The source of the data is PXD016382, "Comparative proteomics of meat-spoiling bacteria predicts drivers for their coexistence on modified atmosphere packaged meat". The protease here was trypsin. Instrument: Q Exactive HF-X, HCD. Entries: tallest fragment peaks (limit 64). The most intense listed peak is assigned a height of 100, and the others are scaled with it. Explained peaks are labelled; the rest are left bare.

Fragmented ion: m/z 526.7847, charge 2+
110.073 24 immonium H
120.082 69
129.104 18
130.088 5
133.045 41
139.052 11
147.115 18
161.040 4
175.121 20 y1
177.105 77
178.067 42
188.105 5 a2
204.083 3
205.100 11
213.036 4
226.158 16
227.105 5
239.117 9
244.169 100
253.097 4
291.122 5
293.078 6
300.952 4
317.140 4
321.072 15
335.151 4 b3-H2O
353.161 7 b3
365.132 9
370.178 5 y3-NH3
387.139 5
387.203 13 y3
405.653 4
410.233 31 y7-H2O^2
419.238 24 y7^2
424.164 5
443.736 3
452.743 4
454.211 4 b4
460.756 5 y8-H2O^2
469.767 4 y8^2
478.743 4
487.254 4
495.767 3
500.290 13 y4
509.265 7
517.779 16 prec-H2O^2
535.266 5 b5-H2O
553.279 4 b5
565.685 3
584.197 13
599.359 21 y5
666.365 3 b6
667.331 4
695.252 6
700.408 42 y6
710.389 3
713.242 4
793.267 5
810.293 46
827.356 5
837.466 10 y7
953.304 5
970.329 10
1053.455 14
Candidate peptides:
1) NTHTVIPDR (prob. 0.99)
Chemical formula: C44H73N15O15
Precursor error: +13.1 ppm
Matched intensity: 29%
Bonds covered: 7 of 8
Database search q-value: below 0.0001
Neutral mass: 1051.555 Da
Order taken from the database: P7-D8